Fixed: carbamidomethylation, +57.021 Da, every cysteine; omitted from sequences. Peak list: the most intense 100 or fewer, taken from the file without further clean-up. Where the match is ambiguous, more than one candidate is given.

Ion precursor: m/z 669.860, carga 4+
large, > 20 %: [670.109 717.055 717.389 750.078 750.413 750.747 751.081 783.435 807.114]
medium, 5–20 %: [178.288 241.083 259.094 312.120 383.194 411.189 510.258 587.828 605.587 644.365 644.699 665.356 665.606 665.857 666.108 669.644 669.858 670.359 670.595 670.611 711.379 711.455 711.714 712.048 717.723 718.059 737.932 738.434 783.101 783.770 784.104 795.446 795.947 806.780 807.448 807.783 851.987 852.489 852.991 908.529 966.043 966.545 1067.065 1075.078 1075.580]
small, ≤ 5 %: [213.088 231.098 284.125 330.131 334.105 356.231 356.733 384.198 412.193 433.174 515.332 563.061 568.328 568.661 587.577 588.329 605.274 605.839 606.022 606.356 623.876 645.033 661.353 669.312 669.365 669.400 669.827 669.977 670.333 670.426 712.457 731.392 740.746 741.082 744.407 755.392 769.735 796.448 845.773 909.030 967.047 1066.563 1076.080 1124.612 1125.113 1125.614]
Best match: EEAVVW[+31.9898]DILDEVIREHPVLLNR
Reliability: fairly high, 90%
Mods: dioxidation on W6
Formula: C119H190N32O38
Theoretical neutral mass: 2675.3919 Da
Share of listed intensity explained: 85%
Backbone bonds with an ion: 12 of 21
Protein: DNA-directed RNA polymerase subunit beta' (rpoC, P0A8T8)
Protein positions: 404-425
Taxon: Escherichia coli
Observed mass: 2675.411 Da
Stretches of unproven order: E11-V12, I13-H16, P17-V18, L19-R22
What each peak is: 231.098 a2, 241.083 b2-H2O, 259.094 b2, 312.120 b3-H2O, 330.131 b3, 334.105 internal W[+31.9898]D, 356.231 y6²⁺, 356.733 y6²⁺ M+1, 411.189 b4-H2O, 412.193 b4-H2O M+1, 433.174 internal VW[+31.9898]D, 510.258 b5-H2O, 515.332 y4, 568.328 y14³⁺, 568.661 y14³⁺ M+1, 587.577 y19⁴⁺, 587.828 y19⁴⁺ M+1, 606.022 y15³⁺, 606.356 y15³⁺ M+1, 623.876 y10²⁺, 644.365 y16³⁺, 644.699 y16³⁺ M+1, 645.033 y16³⁺ M+2, 665.356 p-H2O⁴⁺, 665.606 p-NH3⁴⁺, 665.857 p-NH3⁴⁺ M+1, 666.108 p-NH3⁴⁺ M+2, 669.858 p⁴⁺, 670.109 p⁴⁺ M+1, 670.359 p⁴⁺ M+2, 670.611 p⁴⁺ M+3, 711.455 y6, 712.457 y6 M+1, 717.055 y17³⁺, 717.389 y17³⁺ M+1, 717.723 y17³⁺ M+2, 718.059 y17³⁺ M+3, 737.932 y12²⁺, 738.434 y12²⁺ M+1, 750.078 y18³⁺, 750.413 y18³⁺ M+1, 750.747 y18³⁺ M+2, 751.081 y18³⁺ M+3, 783.101 y19³⁺, 783.435 y19³⁺ M+1, 783.770 y19³⁺ M+2, 784.104 y19³⁺ M+3, 795.446 y13²⁺, 795.947 y13²⁺ M+1, 796.448 y13²⁺ M+2, 806.780 y20³⁺, 807.114 y20³⁺ M+1, 807.448 y20³⁺ M+2, 807.783 y20³⁺ M+3, 851.987 y14²⁺, 852.489 y14²⁺ M+1, 852.991 y14²⁺ M+2, 908.529 y15²⁺, 909.030 y15²⁺ M+1, 966.043 y16²⁺, 966.545 y16²⁺ M+1, 967.047 y16²⁺ M+2, 1066.563 y17-NH3²⁺, 1067.065 y17-NH3²⁺ M+1, 1075.078 y17²⁺, 1075.580 y17²⁺ M+1, 1076.080 y17²⁺ M+2, 1124.612 y18²⁺, 1125.113 y18²⁺ M+1, 1125.614 y18²⁺ M+2

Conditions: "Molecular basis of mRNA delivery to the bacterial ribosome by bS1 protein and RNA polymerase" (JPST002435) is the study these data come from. This one is from Escherichia coli. Sample details: fraction: peptide SEC fraction 7. Digestion was done with trypsin. Spectra from Orbitrap Fusion Lumos, fragmentation method HCD.